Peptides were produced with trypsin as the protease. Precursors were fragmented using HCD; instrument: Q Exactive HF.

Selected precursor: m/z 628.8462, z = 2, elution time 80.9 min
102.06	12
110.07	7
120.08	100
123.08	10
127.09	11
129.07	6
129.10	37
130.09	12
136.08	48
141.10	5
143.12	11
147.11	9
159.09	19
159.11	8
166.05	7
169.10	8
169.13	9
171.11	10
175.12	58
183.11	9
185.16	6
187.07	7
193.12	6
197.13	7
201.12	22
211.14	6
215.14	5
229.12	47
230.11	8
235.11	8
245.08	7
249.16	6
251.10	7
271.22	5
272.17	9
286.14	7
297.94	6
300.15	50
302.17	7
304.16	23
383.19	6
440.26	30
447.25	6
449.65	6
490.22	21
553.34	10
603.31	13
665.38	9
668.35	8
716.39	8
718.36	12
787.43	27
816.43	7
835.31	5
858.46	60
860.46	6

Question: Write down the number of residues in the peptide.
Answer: 12 residues long.

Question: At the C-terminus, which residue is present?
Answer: Arginine, symbol R.

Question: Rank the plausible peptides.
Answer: LDAVAAILGEER (high, 99%)

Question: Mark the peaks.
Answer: 102.06 is Imm-E, 175.12 is y1+, 201.12 is a2+, 229.12 is b2+, 286.14 is DAV internal, 300.15 is b3+, 304.16 is y2+, 490.22 is y4+, 603.31 is y5+, 716.39 is y6+, 787.43 is y7+, 858.46 is y8+

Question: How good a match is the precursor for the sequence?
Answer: From the calculated m/z, 628.8459, an error of +0.5 ppm follows.

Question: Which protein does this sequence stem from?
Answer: Uncharacterized protein (PTTT1_LOCUS36272, A0A8J9SRT4), residues 61 to 72.

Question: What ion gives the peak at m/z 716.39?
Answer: The peak at m/z 716.39 is assigned to y6+, which represents the last 6 residues (ILGEER), charge 1+.

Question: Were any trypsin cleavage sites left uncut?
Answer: None present.